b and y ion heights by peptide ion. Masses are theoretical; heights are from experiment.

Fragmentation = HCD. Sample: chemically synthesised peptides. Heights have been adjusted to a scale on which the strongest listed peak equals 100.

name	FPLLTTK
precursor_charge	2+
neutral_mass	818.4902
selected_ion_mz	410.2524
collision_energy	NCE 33
      m/z abundance       Ion
-----------------------------
  147.113        39        y1
  245.128        14        b2
  248.160        38        y2
  336.718       100      y6++
  349.208        60        y3
  358.213         6        b3
  462.292        71        y4
  575.376        87        y5
  672.429        58        y6
$$$$

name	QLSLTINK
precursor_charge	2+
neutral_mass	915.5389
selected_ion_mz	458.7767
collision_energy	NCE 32
      m/z abundance       Ion
-----------------------------
  147.113        24        y1
  242.150        10        b2
  261.156       100        y2
  294.689         2      y5++
  338.205         1      y6++
  374.240        32        y3
  442.266         2        b4
  475.287        97        y4
  588.372        26        y5
  675.404        86        y6
  770.441         2        b7
  788.488         9        y7
$$$$

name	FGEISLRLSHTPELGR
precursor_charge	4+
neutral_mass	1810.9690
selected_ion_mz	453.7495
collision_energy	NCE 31
      m/z abundance       Ion
-----------------------------
  175.119         5        y1
  205.097        11        b2
  232.140         3        y2
  286.164        34      y5++
  334.140         4        b3
  336.687         6      y6++
  337.186         2     y9+++
  345.224        20        y3
  405.217         1      y7++
  474.267        21        y4
  493.619         4    y13+++
  536.634         2    y14+++
  555.641        11    y15+++
  570.812         2     b10++
  571.320       100        y5
  583.325         2     y10++
  639.867         5     y11++
  672.367        11        y6
  683.383        32     y12++
  739.926        18     y13++
  809.426         2        y7
 1003.557         4        b9
$$$$

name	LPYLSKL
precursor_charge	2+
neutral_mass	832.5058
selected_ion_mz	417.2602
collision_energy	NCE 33
      m/z abundance       Ion
-----------------------------
  132.102        17        y1
  211.144        16        b2
  260.197        35        y2
  347.229        50        y3
  360.718       100      y6++
  374.207        31        b3
  460.313        47        y4
  623.376        63        y5
  702.419         4        b6
  720.429        35        y6
$$$$

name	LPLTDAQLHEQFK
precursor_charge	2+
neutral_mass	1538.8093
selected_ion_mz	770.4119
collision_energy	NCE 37
      m/z abundance       Ion
-----------------------------
  147.113        20        y1
  211.144       100        b2
  294.181        41        y2
  324.228         4        b3
  422.240        17        y3
  500.764         4      y8++
  551.282        28        y4
  558.278         3      y9++
  608.801         3     y10++
  688.341        49        y5
  713.870        16     y12++
  739.398         9        b7
  801.425        24        y6
  929.484         9        y7
 1000.521        23        y8
 1115.548        23        y9
 1216.596        39       y10
 1329.680        18       y11
$$$$

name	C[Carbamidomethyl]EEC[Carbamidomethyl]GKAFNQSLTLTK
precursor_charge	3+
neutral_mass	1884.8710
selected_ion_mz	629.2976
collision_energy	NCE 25
      m/z abundance       Ion
-----------------------------
  147.113         5        y1
  248.160         8        y2
  290.081        33        b2
  361.245         2        y3
  418.157         3      b7++
  419.123        13        b3
  462.292         8        y4
  491.691         6      b8++
  526.293         2      y9++
  548.713         6      b9++
  575.376         7        y5
  579.154         5        b4
  612.742         8     b10++
  654.370        23     y12++
  662.408        26        y6
  734.385        50     y13++
  764.270         2        b6
  798.906       100     y14++
  835.307         5        b7
  863.427        16     y15++
  904.510        14        y8
  982.376         5        b8
 1051.578         5        y9
 1122.615         5       y10
$$$$

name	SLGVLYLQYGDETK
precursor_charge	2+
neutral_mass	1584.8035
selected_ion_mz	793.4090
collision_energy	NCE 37
      m/z abundance       Ion
-----------------------------
  147.113         8        y1
  201.123        60        b2
  248.160        24        y2
  258.145       100        b3
  357.213        20        b4
  377.203        12        y3
  470.297         3        b5
  492.230        10        y4
  549.251        38        y5
  712.315        54        y6
  840.373        13        y7
  953.457        33        y8
 1116.521        26        y9
 1229.605        23       y10
 1328.673         1       y11
 1385.695         5       y12
$$$$

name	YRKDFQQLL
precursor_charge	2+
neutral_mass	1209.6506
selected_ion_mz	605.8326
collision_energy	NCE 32
      m/z abundance       Ion
-----------------------------
  132.102        27        y1
  245.186        39        y2
  320.172        25        b2
  355.685         6      b5++
  373.245         6        y3
  419.714        55      b6++
  448.267         8        b3
  483.743        49      b7++
  540.285        39      b8++
  563.294        52        b4
  710.362        32        b5
  838.421       100        b6
  966.479        89        b7
 1079.563        11        b8
$$$$

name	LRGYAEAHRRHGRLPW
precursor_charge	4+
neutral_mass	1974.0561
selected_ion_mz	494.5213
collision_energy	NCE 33
      m/z abundance       Ion
-----------------------------
  205.097         3        y1
  270.192         3        b2
  302.150        19        y2
  383.211         8      y6++
  404.223        10    b10+++
  405.564         3     y9+++
  415.234         5        y3
  429.243       100    y10+++
  449.910         2    b11+++
  461.262         5      y7++
  495.936         3    y12+++
  520.950         5    b13+++
  527.781         2      b9++
  539.312         3      y8++
  550.290         3    y13+++
  558.645         2    b14+++
  561.314        11        b5
  569.298        40    y14+++
  590.996         5    b15+++
  605.831         5     b10++
  628.357         5        y5
  690.357        31        b6
  761.394         2        b7
  765.415         5        y6
$$$$